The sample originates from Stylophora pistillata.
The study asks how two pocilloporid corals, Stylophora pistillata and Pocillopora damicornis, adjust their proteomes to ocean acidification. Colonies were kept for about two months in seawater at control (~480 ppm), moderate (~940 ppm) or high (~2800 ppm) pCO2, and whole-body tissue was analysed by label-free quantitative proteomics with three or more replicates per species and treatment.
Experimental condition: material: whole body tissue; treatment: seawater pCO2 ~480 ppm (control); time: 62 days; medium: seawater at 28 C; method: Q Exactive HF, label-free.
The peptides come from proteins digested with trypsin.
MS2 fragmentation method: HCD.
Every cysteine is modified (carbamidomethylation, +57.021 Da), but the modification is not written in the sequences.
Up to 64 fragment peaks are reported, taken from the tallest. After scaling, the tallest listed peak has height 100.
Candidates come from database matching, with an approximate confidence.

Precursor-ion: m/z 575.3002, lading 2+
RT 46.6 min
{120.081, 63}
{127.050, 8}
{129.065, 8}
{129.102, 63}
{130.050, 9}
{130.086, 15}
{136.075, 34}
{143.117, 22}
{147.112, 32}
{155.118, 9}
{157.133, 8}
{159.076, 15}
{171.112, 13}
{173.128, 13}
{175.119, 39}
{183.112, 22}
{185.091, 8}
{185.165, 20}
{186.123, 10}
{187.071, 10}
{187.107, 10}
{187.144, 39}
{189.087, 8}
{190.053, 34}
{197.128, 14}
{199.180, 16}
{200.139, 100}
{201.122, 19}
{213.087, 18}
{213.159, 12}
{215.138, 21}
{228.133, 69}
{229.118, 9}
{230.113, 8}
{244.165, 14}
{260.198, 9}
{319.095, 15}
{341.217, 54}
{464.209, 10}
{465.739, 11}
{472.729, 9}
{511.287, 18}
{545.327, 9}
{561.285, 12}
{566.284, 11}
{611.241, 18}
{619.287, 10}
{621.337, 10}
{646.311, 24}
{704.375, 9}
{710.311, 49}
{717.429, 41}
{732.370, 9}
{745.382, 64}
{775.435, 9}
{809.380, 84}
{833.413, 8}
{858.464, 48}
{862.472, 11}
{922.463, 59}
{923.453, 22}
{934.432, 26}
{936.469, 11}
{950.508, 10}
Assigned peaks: y1 175.119, a2 200.139, b2 228.133, b3 341.217, y4 464.209, y5 611.241, y6-CH4SO 646.311, y6 710.311, y7-CH4SO 745.382, y7 809.380, y8-CH4SO 858.464, y8 922.463
Possible sequences:
1) NLIVVM(ox)SSDR | 0.99
PTMs: oxidation on M6 | Formula: C47H84N14O17S | Precursor mass error: -0.1 ppm | Intensity explained: 41% | Bonds covered: 6 of 9 | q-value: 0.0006 | Protein match: F-ATPase gamma subunit (ATP5C1, A0A2B4SM55) | Neutral mass: 1148.586 Da | Order not shown by the fragments: N1-L2, S7-D9